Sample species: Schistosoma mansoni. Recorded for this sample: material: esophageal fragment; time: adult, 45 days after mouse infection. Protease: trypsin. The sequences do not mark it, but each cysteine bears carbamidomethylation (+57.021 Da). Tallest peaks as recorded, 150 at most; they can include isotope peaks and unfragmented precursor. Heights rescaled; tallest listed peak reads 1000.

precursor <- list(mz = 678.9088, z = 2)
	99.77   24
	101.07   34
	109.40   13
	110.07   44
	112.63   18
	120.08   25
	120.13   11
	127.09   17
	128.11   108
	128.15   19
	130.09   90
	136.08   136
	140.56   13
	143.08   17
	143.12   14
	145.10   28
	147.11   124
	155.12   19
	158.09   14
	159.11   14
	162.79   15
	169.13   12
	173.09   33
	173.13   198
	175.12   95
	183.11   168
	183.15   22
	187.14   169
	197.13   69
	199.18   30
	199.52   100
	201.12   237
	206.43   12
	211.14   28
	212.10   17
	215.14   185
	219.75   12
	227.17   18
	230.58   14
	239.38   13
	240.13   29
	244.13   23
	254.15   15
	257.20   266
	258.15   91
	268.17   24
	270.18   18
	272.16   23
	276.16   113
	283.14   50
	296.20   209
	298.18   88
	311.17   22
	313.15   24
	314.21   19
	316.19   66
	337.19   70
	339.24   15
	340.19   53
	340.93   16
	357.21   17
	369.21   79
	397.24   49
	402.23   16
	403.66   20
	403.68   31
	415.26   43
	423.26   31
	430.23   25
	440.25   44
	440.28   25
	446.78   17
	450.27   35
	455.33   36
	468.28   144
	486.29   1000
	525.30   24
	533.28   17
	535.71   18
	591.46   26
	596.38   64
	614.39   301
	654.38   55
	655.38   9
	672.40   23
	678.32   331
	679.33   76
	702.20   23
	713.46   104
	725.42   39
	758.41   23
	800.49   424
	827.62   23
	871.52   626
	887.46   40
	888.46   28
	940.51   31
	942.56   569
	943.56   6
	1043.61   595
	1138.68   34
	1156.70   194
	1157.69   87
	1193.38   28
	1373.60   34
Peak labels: 147.11 [y1 +K], 276.16 [y2 +E], 614.39 [y5 +KPL], 713.46 [y6 +V], 800.49 [y7 +S], 942.56 [y9 +AA], 1043.61 [y10 +T], 1156.70 [y11 +L], 201.12 [b2 +VT], 314.21 [b3 +L], 415.26 [b4 +T], 486.29 [b5 +A], 871.52 [b9], 130.09 [y1-NH3], 258.15 [y2-H2O], 596.38 [y5-H2O], 1138.68 [y11-H2O], 183.11 [b2-H2O], 296.20 [b3-H2O], 397.24 [b4-H2O], 468.28 [b5-H2O], 725.42 [b8-H2O], 173.13 [a2], 143.08 [internal AA], 145.10 [internal TA-CO], 173.09 [internal TA], 183.15 [internal PL-CO], 187.14 [internal TL-CO], 197.13 [internal TL-H2O], 211.14 [internal PL], 215.14 [internal TL], 244.13 [internal TAA], 298.18 [internal TLT-H2O], 316.19 [internal TLT], 339.24 [internal KPL], 340.19 [internal PLE], 357.21 [internal LTAA], 943.56 [y9 13C]
ID: VTLTAASVKPLEK
Match confidence: almost certain
Alternatives: none close
Elemental formula: C61H109N15O19 | Calculated mass: 1355.8024 Da | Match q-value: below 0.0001 | Neutral mass: 1355.803 Da | Residues the ladder does not order: V1-T2, P10-L11